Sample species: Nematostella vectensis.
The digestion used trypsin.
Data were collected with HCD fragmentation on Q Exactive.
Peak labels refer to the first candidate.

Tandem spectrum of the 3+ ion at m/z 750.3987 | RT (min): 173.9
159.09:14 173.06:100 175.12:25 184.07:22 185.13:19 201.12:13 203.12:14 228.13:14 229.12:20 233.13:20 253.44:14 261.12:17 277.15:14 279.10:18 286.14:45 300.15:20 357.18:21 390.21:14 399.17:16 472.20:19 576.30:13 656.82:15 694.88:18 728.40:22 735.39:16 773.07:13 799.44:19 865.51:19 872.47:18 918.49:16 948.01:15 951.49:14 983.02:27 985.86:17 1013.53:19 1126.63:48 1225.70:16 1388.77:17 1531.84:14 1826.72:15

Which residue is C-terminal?
R (arginine).

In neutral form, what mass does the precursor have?
That works out to 2248.174 Da: (m/z − 1.00728) × 3.

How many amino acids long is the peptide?
Residue count: 20.

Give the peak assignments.
y1+ (175.12); y7+ (728.40); y8+ (799.44); y10+ (1013.53); y11+ (1126.63); y12+ (1225.70); y13+ (1388.77); y13++ (694.88); b1+ (173.06); b2+ (286.14); b3+ (357.18); b4+ (472.20); int LA (185.13); int ID-CO (201.12); int VAG (228.13); int ID (229.12); int YI (277.15); int DY (279.10); int LAD (300.15)

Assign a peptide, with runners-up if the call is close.
[+43.0058]-ELADYIIYVIDVAGGDKVPR (90%)

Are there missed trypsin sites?
Uncut after K17; total 1.